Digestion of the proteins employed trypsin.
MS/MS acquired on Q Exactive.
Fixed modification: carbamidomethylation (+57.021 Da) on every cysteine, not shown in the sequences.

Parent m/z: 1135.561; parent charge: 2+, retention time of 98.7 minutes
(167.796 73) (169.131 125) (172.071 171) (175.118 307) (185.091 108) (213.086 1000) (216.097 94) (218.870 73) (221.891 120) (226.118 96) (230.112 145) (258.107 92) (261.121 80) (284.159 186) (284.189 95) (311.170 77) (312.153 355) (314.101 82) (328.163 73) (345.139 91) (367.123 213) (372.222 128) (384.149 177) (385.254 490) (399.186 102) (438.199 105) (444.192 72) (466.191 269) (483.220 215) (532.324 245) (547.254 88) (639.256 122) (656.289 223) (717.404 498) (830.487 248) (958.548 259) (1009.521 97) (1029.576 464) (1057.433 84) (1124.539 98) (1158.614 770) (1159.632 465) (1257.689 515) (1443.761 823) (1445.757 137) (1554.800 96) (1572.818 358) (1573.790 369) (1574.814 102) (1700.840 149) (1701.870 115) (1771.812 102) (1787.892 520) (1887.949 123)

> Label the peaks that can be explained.
y(1) +R 175.118
y(3) +PL 385.254
y(4) +F 532.324
y(6) +GQ 717.404
y(7) +L 830.487
y(8) +Q 958.548
y(9) +A 1029.576
y(10) +E 1158.614
y(11) +V 1257.689
y(12) +W 1443.761
y(13) +E 1572.818
y(15) +SQ 1787.892
b(2) +GN 172.071
b(4) +PD 384.149
b(5) +V 483.220
y(13)-H2O 1554.800
b(4)-NH3 367.123
b(5)-NH3 466.191
internal PD-CO 185.091
internal PD 213.086
internal SQ 216.097
internal QE-CO 230.112
internal QE 258.107
internal PDV 312.153
internal SQE 345.139
internal PDVS 399.186
internal PDVSQE 656.289

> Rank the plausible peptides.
{"GNPDVSQEWVEAQLGQFPLR": "high, 99%"}

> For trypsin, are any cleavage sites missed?
Zero.

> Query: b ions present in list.
b2, b4 and b5.